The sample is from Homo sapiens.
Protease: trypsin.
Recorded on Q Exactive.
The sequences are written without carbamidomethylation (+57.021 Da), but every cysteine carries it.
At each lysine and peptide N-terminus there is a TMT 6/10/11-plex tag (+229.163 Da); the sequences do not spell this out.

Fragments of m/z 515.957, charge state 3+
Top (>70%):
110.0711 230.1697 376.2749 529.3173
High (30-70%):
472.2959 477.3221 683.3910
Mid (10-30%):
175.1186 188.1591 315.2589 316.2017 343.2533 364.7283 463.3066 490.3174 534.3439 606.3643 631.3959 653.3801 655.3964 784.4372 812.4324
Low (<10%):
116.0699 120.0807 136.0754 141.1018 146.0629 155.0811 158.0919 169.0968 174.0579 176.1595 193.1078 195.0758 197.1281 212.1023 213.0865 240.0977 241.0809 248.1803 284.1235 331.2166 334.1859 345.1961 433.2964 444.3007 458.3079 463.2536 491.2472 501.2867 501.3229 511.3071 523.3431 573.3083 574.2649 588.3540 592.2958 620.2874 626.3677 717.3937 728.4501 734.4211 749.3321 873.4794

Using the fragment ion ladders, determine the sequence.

Precursor at m/z 515.957 and 3+, hence neutral mass 1544.849 Da.

Reading the y ions from the C-terminus, with water plus a proton (19.018) as the start:
y1 376.2749: +357.2571 = K(+229.16)
y2 477.3221: +101.0472 = T
y3 606.3643: +129.0422 = E
y4 734.4211: +128.0568 = Q
From the final y ion to the whole peptide (MH+): 811.44 = a stretch that the mass alone does not identify

Starting from a proton (1.007), the b series reads from the N-terminus:
b1 343.2533: +342.2460 = L/I with the terminal +229.16
b2 472.2959: +129.0426 = E
b3 529.3173: +57.0214 = G
b4 626.3677: +97.0504 = P
b5 683.3910: +57.0233 = G
b6 812.4324: +129.0414 = E

The peptide that matches is LEGPGEQETK, with a calculated mass of 1544.845 Da. Note that the steps do not separate L from I.

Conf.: 99%
Peak assignments: int. GP = 155.08, int. GPG = 212.10, cleaved tag = 230.17, int. EGP = 284.12, a1 = 315.26, b1 = 343.25, y1 = 376.27, a2 = 444.30, b2 = 472.30, y2 = 477.32, a3 = 501.32, b3-H2O = 511.31, b3 = 529.32, y3-H2O = 588.35, y3 = 606.36, b4 = 626.37, a5 = 655.40, b5 = 683.39, y4-NH3 = 717.39, y4 = 734.42, a6 = 784.44, b6 = 812.43